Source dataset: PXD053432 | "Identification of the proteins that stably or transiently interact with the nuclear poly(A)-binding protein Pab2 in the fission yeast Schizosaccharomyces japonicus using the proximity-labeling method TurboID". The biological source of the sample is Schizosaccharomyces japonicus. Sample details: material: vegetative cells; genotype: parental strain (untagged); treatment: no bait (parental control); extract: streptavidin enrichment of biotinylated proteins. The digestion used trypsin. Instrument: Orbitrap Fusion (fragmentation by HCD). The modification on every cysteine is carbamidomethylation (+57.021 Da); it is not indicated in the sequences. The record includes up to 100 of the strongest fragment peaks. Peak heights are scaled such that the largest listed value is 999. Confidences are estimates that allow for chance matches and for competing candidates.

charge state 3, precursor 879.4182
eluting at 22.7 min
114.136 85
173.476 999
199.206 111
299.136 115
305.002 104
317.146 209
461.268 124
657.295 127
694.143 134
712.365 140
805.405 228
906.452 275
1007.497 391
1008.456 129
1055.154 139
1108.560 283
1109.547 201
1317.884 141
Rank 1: ASGTPGLGATNNNSASQTTTSQETVNK
Assignment confidence: 90%
Alternatives: none
Formula: C104H174N34O46
Precursor error: +0.2 ppm
Intensity explained: 45%
Protein's organism: Schizosaccharomyces japonicus
Peak identities:
| m/z | ion |
|---|---|
| 461.27 | y4 |
| 805.41 | y7 |
| 906.45 | y8 |
| 1007.50 | y9 |
| 1108.56 | y10 |
| 317.15 | b4 |
| 712.37 | b9 |
| 299.14 | b4-H2O |